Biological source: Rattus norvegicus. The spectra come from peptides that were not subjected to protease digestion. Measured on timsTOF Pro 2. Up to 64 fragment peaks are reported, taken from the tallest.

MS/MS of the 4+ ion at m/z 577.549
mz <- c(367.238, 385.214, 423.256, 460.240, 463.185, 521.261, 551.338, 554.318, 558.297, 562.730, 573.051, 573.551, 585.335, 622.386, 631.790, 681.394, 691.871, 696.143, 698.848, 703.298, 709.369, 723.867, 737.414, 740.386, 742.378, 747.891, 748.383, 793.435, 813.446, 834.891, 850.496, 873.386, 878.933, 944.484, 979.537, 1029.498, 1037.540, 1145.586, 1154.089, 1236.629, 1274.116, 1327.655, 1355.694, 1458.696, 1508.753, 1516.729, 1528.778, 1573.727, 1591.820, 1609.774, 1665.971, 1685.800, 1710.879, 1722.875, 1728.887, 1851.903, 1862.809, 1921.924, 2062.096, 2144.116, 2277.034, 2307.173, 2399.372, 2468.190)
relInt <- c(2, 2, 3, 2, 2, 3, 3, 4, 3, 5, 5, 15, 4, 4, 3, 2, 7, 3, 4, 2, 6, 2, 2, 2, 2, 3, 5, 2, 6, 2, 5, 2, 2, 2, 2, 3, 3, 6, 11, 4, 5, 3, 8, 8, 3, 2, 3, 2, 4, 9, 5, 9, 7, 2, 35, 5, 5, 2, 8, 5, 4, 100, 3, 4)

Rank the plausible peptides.
1) KKQAELDEEEKEIDAKLKY (confidence 99%)

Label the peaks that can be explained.
prec+ 2307.17, prec++ 1154.09, y13+ 1609.77, b14+ 1685.80, b7+ 813.45, b18+++ 709.37, y7+ 850.50, prec-H2O++++ 573.05, y15+ 1851.90, y12++ isotope 748.38, y5+ 622.39, b5+ 585.34, y9++ 554.32, y4+ 551.34, y12++ 747.89, y3+ 423.26, y6+ 737.41, b14-NH3++ 834.89, y8+ 979.54, y14+ 1722.88, b6-NH3+ 681.39, b15++ 878.93, b3-H2O+ 367.24

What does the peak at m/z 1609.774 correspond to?
m/z 1609.774, ion y13+, the last 13 residues (DEEEKEIDAKLKY), charge 1+.

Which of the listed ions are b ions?
b5, b7, b14, b15 and b18.